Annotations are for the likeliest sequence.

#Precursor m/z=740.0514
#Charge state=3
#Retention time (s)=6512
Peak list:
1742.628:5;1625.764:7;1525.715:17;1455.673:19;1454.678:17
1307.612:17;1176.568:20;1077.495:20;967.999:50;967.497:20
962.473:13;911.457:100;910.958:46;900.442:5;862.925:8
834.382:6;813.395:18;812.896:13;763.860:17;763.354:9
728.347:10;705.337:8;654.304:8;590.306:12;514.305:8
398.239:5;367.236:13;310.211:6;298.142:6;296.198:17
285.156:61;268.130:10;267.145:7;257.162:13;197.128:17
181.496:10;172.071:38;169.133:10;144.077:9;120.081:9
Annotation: 120.08 is imm F, 144.08 is a2, 169.13 is int. PV-CO, 172.07 is b2, 197.13 is int. PV, 257.16 is a3, 267.15 is b3-H2O, 268.13 is b3-NH3, 285.16 is b3, 296.20 is int. PVV, 310.21 is int. LPV, 367.24 is int. PVVA, 398.24 is b4, 514.31 is int. PVVAF, 590.31 is y5, 654.30 is y11^2, 705.34 is y6, 763.35 is y13^2, 763.86 is y13^2 isotope, 812.90 is y14^2, 813.40 is y14^2 isotope, 834.38 is y7, 910.96 is y16^2, 911.46 is y16^2 isotope, 962.47 is y8, 967.50 is y17^2, 1077.50 is y9, 1176.57 is y10, 1307.61 is y11, 1454.68 is y12, 1455.67 is y12 isotope, 1525.72 is y13
First choice: NGILPVVAFMVDKEDAWSAR (0.99)
Modified residues: none
Calculated mass: 2217.1252 Da
Intensity explained: 86%
Backbone bonds with an ion: 13 of 19
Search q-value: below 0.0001
Order not shown by the fragments: N1-G2, P5-V6, A16-R20

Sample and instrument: Taxon: Toxoplasma gondii ME49. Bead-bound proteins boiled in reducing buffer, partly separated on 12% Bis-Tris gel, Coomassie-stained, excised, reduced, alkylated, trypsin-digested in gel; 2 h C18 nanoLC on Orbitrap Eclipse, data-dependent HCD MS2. Conditions of this sample: strain: ME49; extract: in-gel tryptic digest. The protease used was trypsin. The mass spectrometer was Orbitrap Eclipse.